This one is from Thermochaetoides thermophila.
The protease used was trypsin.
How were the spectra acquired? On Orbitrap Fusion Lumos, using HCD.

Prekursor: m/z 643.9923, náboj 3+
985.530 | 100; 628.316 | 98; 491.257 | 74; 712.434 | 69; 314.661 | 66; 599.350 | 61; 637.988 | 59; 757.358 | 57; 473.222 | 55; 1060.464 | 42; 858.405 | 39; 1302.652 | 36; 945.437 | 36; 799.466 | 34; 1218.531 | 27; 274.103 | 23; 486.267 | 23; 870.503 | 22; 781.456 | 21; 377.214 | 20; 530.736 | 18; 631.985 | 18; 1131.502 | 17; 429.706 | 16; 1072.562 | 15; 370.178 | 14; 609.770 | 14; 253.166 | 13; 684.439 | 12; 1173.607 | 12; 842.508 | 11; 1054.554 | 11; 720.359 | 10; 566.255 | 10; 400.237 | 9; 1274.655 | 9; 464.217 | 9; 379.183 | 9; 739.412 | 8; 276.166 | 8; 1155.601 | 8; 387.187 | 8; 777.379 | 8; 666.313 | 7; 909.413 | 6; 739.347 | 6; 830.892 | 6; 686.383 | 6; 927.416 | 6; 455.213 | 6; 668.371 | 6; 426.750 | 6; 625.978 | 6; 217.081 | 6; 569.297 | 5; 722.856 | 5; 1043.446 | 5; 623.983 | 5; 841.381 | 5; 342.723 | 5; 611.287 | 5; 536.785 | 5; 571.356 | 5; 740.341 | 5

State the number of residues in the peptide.
Residue count: 17.

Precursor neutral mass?
Evaluating 3 × (m/z − 1.00728) gives 1928.955 Da.

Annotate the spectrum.
internal SE 217.081, b2-NH3+ 253.166, internal SAD 274.103, y2+ 276.166, y5++ 314.661, y6-H2O++ 370.178, y3+ 377.214, y6++ 379.183, internal LSAD 387.187, b7++ 400.237, b8-H2O++ 426.750, y7++ 429.706, y8-H2O++ 464.217, y8++ 473.222, b4+ 486.267, y4+ 491.257, y9++ 530.736, b10++ 536.785, y10++ 566.255, a5+ 571.356, b5+ 599.350, y11++ 609.770, y5-NH3+ 611.287, y5+ 628.316, precursor-H2O+++ 637.988, y12++ 666.313, a6+ 684.439, b6+ 712.434, b13++ 720.359, y13++ 722.856, y6-H2O+ 739.347, y6+ 757.358, b14++ 777.379, b7-H2O+ 781.456, b7+ 799.466, y15++ 830.892, y7-NH3+ 841.381, a8+ 842.508, y7+ 858.405, b8+ 870.503, y8+ 945.437, b9+ 985.530, y9-NH3+ 1043.446, b10-H2O+ 1054.554, y9+ 1060.464, b10+ 1072.562, y10+ 1131.502, b11-H2O+ 1155.601, b11+ 1173.607, y11+ 1218.531, a12+ 1274.655, b12+ 1302.652

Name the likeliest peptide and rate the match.
LRSELLSADSTEHNTTR (0.99)